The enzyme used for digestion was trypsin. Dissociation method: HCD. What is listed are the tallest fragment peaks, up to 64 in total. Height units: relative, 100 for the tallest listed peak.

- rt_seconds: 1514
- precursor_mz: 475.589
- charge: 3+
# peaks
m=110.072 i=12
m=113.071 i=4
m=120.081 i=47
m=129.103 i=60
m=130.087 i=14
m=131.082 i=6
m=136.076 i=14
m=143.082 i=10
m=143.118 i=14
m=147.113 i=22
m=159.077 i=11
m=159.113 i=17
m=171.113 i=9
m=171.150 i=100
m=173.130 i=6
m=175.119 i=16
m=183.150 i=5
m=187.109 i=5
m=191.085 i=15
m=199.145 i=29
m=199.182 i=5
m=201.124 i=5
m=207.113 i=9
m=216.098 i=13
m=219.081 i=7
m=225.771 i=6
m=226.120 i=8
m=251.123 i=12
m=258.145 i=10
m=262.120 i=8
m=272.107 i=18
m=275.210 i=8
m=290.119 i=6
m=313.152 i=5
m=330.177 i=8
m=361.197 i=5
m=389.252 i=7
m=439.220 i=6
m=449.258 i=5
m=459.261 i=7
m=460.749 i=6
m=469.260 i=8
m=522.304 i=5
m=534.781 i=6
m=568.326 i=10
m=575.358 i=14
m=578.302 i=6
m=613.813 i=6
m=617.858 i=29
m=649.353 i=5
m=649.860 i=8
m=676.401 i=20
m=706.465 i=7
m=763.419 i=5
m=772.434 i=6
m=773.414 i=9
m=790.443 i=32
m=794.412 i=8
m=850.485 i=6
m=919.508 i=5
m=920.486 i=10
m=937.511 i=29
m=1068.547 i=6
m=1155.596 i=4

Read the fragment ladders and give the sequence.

Since the precursor at m/z 475.589 has charge 3+, its neutral mass is 1423.745 Da.

From the C-terminus, the y series, with water plus one proton (19.018) as its origin:
y1 147.113: +128.095 = K
y2 275.210: +128.097 = K
y3 389.252: +114.042 = N
y5 575.358: +186.106 = a gap consistent with S + V
y6 676.401: +101.043 = T
y7 790.443: +114.042 = N
y8 937.511: +147.068 = F
y9 1068.547: +131.036 = M
y10 1155.596: +87.049 = S
Subtract the last y ion from the whole peptide (MH+): 269.16 = a gap, left open

Partial sequence: [gap 269.16]SMFNT[gap 186.106]NKK.

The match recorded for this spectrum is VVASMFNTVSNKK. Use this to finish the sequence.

- VVA: calculated 269.174, observed 269.16
- VS: calculated 186.100, observed 186.106
The whole peptide comes to 1423.749 Da, against 1423.745 measured.

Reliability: 0.99
Fragment annotation: 147.113 -> y1; 275.210 -> y2; 389.252 -> y3; 575.358 -> y5; 676.401 -> y6; 790.443 -> y7; 937.511 -> y8; 469.260 -> y8++; 1068.547 -> y9; 534.781 -> y9++; 1155.596 -> y10; 578.302 -> y10++; 613.813 -> y11++; 199.145 -> b2; 129.103 -> y1-H2O; 130.087 -> y1-NH3; 459.261 -> y4-NH3; 772.434 -> y7-H2O; 773.414 -> y7-NH3; 919.508 -> y8-H2O; 920.486 -> y8-NH3; 460.749 -> y8-NH3++; 171.150 -> a2; 131.082 -> internal AS-CO; 143.118 -> internal VA-CO; 159.077 -> internal AS; 159.113 -> internal VS-CO; 171.113 -> internal VA; 173.130 -> internal TV-CO; 187.109 -> internal VS; 191.085 -> internal SM-CO; 201.124 -> internal TV; 216.098 -> internal NT; 219.081 -> internal SM; 258.145 -> internal VAS; 262.120 -> internal FN; 272.107 -> internal ASM-H2O; 290.119 -> internal ASM; 330.177 -> internal SNK; 120.081 -> imm. F